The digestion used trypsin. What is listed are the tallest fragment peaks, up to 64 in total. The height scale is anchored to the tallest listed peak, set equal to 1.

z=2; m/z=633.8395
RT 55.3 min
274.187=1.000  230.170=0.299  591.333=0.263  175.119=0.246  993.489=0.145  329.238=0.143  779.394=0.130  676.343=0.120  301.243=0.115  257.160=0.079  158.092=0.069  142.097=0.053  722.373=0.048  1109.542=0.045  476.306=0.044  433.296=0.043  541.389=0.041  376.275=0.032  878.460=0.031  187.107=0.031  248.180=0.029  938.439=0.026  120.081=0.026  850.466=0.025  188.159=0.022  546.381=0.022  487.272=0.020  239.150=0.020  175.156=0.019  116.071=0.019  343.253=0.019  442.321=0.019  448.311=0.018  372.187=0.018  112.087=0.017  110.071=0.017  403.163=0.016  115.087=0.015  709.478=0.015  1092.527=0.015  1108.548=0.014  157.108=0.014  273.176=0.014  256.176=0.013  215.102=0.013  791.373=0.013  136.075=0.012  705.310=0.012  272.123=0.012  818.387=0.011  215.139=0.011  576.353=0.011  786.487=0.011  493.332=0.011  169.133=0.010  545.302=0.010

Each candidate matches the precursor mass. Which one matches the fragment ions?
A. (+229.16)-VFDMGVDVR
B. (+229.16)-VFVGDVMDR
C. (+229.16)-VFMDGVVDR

A - (+229.16)-VFDMGVDVR.

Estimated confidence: very high, 99%
Annotated peaks:
- 274.187: y2
- 230.170: tag ion
- 591.333: b3
- 175.119: y1
- 993.489: b7
- 329.238: b1
- 779.394: b5
- 676.343: y6
- 301.243: a1
- 257.160: y2-NH3
- 158.092: y1-NH3
- 722.373: b4
- 476.306: b2
- 878.460: b6
- 187.107: internal VD-CO
- 938.439: y8
- 120.081: imm(F)
- 850.466: a6
- 448.311: a2
- 372.187: y3-NH3
- 112.087: imm(R-NH3)
- 403.163: internal DMGV
- 157.108: y1-H2O
- 256.176: y2-H2O
- 215.102: internal VD
- 791.373: y7
- 272.123: internal GVD
- 545.302: y5